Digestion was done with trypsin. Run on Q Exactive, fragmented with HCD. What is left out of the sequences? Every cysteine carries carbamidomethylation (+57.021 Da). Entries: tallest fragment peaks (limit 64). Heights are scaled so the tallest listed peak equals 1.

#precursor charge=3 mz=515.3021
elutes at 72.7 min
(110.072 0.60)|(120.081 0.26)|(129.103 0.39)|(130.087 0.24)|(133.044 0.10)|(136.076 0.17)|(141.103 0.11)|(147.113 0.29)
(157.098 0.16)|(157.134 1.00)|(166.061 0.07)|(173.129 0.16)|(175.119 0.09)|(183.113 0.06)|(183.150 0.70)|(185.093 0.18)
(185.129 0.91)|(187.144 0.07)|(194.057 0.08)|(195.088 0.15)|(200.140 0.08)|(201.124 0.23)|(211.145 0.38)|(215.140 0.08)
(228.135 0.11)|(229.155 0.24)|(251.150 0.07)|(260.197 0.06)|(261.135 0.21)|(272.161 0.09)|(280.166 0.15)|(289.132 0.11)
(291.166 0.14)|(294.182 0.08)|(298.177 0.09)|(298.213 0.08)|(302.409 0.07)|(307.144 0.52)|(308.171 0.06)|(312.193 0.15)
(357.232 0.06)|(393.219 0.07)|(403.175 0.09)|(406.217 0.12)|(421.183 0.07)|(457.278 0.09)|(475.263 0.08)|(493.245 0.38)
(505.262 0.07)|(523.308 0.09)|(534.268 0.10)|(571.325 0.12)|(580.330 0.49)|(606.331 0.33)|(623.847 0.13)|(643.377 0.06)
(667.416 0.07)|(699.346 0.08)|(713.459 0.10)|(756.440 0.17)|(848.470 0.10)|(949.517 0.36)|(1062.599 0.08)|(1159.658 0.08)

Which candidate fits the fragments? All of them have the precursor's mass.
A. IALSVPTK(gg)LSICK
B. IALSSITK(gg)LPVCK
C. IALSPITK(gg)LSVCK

IALSPITK(gg)LSVCK (C). Series b and y, matched ions: 7 for A, 8 for B and 14 for C.

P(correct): 99%
Identified fragments:
- 129.103: y(1)-H2O
- 130.087: y(1)-NH3
- 133.044: imm(C(cam))
- 147.113: y(1)
- 157.098: internal-SP-CO
- 157.134: a(2)
- 173.129: internal-LS-CO
- 183.113: internal-LS-H2O
- 183.150: internal-PI-CO
- 185.093: internal-SP
- 185.129: b(2)
- 187.144: internal-IT-CO
- 201.124: internal-LS
- 211.145: internal-PI
- 215.140: internal-IT
- 272.161: internal-ALS
- 280.166: internal-LSP-H2O
- 289.132: y(2)-H2O
- 294.182: internal-PIT-H2O
- 298.177: internal-LSP
- 298.213: b(3)
- 307.144: y(2)
- 312.193: internal-PIT
- 406.217: y(3)
- 457.278: internal-ITK(gg)
- 475.263: y(7)^2+
- 493.245: y(4)
- 571.325: y(9)-H2O^2+
- 580.330: y(9)^2+
- 606.331: y(5)
- 623.847: y(10)^2+
- 667.416: internal-PITK(gg)L
- 848.470: y(6)
- 949.517: y(7)
- 1062.599: y(8)
- 1159.658: y(9)